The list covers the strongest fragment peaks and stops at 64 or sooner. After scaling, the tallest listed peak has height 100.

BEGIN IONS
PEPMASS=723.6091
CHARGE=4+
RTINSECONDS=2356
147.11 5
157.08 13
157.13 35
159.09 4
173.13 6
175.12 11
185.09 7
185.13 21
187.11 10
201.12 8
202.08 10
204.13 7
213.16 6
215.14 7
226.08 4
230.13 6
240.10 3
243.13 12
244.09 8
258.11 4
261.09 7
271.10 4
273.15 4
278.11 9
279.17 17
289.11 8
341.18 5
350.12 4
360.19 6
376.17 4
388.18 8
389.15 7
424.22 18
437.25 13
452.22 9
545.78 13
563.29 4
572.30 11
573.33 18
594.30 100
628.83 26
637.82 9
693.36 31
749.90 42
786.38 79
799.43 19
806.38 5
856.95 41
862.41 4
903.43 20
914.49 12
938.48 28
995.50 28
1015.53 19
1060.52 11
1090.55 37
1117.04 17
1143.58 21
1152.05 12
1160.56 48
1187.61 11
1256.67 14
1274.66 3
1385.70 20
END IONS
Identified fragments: 786.38: y6, 1160.56: y19++, 749.90: y12++, 856.95: y14++, 157.13: a2, 693.36: y11++, 995.50: y16++, 938.48: y15++, 628.83: y10++, 185.13: b2, 1143.58: y9, 1385.70: y11, 799.43: y13++, 1015.53: y8, 1117.04: y18++, 1256.67: y10, 437.25: y3, 1152.05: y19-NH3++, 914.49: y7, 243.13: internal IE, 572.30: b7, 175.12: y1, 202.08: internal SN, 187.11: internal VS, 278.11: internal NY, 244.09: internal NE, 201.12: internal LS, 289.11: internal SSGG, 215.14: internal IE-CO, 173.13: internal LS-CO, 213.16: internal VI, 341.18: b4-H2O, 563.29: y9-H2O++, 226.08: internal NE-H2O
Interpretation: ALSSGGVSNENYDVIEIQTKPHDYVR (0.99)
Chemical formula: C125H195N35O44; Monoisotopic mass: 2890.4097 Da; Precursor error: -0.8 ppm; Share of listed intensity explained: 64%; Bonds covered: 16 of 25; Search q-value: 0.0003

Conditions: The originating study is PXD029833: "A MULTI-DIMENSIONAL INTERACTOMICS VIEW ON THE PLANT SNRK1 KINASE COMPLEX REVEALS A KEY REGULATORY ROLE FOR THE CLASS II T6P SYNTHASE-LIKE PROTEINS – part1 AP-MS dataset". Taxon: Arabidopsis thaliana. Digestion of the proteins employed trypsin.